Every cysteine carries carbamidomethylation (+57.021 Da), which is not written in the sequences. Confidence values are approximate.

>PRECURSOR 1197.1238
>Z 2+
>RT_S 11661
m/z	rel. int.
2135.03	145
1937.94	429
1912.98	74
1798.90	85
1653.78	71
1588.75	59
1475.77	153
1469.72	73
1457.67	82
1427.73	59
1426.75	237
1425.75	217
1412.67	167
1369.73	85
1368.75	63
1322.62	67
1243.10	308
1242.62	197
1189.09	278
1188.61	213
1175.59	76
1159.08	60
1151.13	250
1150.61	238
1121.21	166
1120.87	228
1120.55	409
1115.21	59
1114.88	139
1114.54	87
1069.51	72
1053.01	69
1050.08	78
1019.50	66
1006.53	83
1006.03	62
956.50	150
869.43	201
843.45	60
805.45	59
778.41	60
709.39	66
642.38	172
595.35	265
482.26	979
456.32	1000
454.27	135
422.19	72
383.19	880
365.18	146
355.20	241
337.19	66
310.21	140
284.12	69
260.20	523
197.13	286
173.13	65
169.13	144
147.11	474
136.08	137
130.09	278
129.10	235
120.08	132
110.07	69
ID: [Gln->pyro-Glu]-QATVVLNCVGPYRFYGEPVIK
Confidence: 99%
PTMs: cyclisation to pyroglutamate on the N-terminus | Error: +3.4 ppm | Share of listed intensity explained: 66% | Backbone bonds with an ion: 13 of 20 | Source protein: Saccharopine dehydrogenase-like oxidoreductase (SCCPDH, Q8NBX0) | Residues the ladder does not order: Q1-T3, P11-F14, G16-E17, P18-V19
Fragment ions:
y1: 147.11
y2: 260.20
y4: 456.32
y6: 642.38
y7: 805.45
y11: 1368.75
y12: 1425.75
y15: 1798.90
y16 2+: 956.50
y17 2+: 1006.03
b3: 284.12
b4: 383.19
b5: 482.26
b6: 595.35
b7: 709.39
b8: 869.43
b17: 1937.94
y1-H2O: 129.10
y1-NH3: 130.09
b4-H2O: 365.18
a4: 355.20
a5: 454.27
prec-NH3 2+: 1188.61
int(PV-CO): 169.13
int(PV): 197.13
int(PVI): 310.21
F immonium: 120.08
Y immonium: 136.08
y17 2+ isotope: 1006.53
y12 isotope: 1426.75

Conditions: Source species: Homo sapiens. Proteolysis was carried out with trypsin. MS/MS fragmentation: HCD.